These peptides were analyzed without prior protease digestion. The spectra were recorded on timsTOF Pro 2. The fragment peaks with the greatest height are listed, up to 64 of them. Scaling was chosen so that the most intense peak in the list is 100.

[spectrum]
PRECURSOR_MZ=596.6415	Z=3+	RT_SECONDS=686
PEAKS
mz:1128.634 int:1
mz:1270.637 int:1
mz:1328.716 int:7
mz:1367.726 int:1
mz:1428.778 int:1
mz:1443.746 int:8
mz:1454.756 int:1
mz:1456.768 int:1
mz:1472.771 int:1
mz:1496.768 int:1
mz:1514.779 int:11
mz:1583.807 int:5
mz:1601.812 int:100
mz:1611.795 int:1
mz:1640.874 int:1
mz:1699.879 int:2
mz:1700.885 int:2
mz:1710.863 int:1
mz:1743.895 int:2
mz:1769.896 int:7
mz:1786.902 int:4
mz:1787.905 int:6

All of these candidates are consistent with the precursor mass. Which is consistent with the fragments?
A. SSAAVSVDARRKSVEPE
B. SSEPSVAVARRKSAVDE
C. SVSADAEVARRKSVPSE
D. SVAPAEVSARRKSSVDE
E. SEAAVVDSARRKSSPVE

Answer C: SVSADAEVARRKSVPSE. How many b and y ions does each candidate match? 2 for A, 2 for B, 8 for C, 3 for D and 3 for E.

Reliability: 99%
Matched peaks:
  1128.634 y(10)
  1328.716 y(12)
  1428.778 a(14)
  1443.746 y(13)
  1456.768 b(14)
  1496.768 y(14)-H2O
  1514.779 y(14)
  1583.807 y(15)-H2O
  1601.812 y(15)
  1640.874 b(16)
  1700.885 y(16)
  1787.905 precursor